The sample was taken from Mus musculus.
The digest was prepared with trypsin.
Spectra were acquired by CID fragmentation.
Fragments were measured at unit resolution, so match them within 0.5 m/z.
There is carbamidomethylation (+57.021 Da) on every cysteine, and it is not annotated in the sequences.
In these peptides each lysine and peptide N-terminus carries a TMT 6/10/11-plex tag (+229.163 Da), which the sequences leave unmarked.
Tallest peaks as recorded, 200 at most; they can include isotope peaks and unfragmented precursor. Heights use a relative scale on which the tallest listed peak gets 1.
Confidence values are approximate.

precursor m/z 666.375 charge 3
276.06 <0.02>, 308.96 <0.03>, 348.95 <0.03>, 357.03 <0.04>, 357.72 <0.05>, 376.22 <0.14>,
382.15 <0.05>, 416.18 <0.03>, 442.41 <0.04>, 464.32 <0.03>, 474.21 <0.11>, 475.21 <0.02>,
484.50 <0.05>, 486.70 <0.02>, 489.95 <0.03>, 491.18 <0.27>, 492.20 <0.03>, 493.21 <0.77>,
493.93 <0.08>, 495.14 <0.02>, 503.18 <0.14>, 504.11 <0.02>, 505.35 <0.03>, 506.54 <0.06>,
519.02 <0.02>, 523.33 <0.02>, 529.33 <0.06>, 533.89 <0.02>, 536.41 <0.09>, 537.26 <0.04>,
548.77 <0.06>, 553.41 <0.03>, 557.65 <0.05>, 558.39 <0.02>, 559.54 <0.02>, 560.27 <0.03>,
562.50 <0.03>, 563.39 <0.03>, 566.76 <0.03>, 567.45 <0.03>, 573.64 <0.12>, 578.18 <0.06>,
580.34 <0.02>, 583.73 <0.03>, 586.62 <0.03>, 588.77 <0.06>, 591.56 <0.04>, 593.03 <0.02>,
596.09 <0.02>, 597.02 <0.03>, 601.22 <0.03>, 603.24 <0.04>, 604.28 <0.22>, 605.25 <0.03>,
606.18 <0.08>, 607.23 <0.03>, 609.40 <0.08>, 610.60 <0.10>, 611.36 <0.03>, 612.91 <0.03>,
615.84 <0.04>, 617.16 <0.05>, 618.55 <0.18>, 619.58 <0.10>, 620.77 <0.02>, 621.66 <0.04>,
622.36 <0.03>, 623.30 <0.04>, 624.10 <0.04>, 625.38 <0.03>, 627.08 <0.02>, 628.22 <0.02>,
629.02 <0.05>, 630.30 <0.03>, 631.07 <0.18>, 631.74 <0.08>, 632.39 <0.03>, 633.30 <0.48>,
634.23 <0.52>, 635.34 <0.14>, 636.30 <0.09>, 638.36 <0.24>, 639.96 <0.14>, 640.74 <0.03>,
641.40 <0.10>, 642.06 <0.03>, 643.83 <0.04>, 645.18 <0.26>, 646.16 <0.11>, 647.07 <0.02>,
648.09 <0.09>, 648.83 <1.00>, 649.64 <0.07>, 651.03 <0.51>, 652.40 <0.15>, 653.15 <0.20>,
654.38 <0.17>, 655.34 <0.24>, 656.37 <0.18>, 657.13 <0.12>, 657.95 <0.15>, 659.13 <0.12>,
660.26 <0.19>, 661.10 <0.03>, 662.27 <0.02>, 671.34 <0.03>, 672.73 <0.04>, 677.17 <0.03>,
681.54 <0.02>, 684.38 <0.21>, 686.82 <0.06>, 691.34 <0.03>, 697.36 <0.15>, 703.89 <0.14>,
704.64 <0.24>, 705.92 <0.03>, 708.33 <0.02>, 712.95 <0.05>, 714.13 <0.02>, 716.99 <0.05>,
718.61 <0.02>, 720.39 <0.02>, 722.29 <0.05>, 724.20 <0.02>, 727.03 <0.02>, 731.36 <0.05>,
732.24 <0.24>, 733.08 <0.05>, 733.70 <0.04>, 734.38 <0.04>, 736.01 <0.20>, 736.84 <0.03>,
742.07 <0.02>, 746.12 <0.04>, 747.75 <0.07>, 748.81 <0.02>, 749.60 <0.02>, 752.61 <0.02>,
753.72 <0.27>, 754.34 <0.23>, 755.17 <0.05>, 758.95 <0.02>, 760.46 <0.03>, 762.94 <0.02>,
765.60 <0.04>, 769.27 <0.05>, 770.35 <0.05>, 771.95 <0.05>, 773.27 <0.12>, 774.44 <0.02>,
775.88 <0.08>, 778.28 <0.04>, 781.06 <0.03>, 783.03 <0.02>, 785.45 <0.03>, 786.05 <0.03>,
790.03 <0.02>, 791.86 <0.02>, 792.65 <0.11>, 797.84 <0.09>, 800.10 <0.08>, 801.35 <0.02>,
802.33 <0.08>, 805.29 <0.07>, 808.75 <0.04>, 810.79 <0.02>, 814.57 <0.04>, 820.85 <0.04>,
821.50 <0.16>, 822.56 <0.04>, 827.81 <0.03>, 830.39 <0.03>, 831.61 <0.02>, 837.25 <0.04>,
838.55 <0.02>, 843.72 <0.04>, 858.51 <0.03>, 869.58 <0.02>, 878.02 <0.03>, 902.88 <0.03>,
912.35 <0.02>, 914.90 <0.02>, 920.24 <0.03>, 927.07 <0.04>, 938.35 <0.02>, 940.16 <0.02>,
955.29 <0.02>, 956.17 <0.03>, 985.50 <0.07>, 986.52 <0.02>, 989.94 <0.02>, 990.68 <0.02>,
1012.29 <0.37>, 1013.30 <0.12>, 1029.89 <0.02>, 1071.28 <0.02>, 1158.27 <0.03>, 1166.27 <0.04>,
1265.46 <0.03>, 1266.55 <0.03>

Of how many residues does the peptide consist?
The peptide is 13 residues long.

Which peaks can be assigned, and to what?
376.22 y1 +K, 491.18 y2 +D, 604.28 y3 +L, 732.24 y4 +Q, 985.50 y7 +PGV, 493.21 y7++, 1012.29 b6, 1265.46 b9 +PGV, 633.30 b9++, 697.36 b10++ +Q, 753.72 b11++ +L, 474.21 y2-NH3, 660.26 prec-H2O+++, 475.21 y2-NH3 isotope, 492.20 y2 isotope, 605.25 y3 isotope, 733.08 y4 isotope, 986.52 y7 isotope, 1013.30 b6 isotope

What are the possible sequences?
{"LWPEQEPGVQLDK": 0.99}

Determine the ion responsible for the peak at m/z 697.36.
At m/z 697.36: b10++, corresponding to the first 10 residues (LWPEQEPGVQ), charge 2+.

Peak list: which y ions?
y1, y2, y3, y4 and y7.

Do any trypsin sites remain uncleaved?
Zero.

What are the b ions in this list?
b6, b9, b10 and b11.